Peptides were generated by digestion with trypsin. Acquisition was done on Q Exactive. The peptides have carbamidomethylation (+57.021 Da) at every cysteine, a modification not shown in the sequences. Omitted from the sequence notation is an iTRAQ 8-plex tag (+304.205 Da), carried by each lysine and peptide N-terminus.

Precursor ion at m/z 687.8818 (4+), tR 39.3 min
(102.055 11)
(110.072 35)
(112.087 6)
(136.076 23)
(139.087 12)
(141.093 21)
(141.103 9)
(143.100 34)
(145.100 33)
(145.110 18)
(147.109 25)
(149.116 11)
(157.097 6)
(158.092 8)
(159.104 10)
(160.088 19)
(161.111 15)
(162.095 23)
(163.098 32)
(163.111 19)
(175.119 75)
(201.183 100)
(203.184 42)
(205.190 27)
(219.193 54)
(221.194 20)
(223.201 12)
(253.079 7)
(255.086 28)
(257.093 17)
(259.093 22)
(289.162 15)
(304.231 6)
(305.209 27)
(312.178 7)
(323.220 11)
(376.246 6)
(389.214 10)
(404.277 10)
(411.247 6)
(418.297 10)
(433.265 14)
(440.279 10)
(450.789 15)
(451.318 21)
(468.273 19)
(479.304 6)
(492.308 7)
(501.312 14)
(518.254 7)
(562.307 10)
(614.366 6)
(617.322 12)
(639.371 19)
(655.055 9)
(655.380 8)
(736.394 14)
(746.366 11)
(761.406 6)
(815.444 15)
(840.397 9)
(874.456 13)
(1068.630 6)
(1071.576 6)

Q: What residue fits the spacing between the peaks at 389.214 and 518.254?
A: Measured gap 129.040 versus residue mass 129.043: a match to glutamate (E).

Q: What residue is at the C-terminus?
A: Arginine, written R.

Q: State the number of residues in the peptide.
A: The peptide has 15 residues.

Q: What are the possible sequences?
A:
* YKTPEEDVKEVEVDR - high

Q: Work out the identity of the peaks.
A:
175.119 → y1
136.076 → imm(Y)
639.371 → y8++
468.273 → b1
450.789 → b2++
736.394 → b7++
501.312 → b3++
874.456 → y12++
617.322 → y5
746.366 → y6
102.055 → imm(E)
389.214 → y3
440.279 → a1
158.092 → y1-NH3
492.308 → b3-H2O++
518.254 → y4
761.406 → y10++
112.087 → imm(R-NH3)
614.366 → b5++

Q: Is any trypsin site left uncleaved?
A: 2 skipped, after K2 and K9.

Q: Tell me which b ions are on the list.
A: b1, b2, b3, b5 and b7.

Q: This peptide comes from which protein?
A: Collagen alpha-1(XII) chain (COL12A1, Q99715), residues 1600 to 1614.

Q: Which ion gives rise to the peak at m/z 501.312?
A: The annotation at m/z 501.312 is b3++, which stands for the first 3 residues (YKT), charge 2+.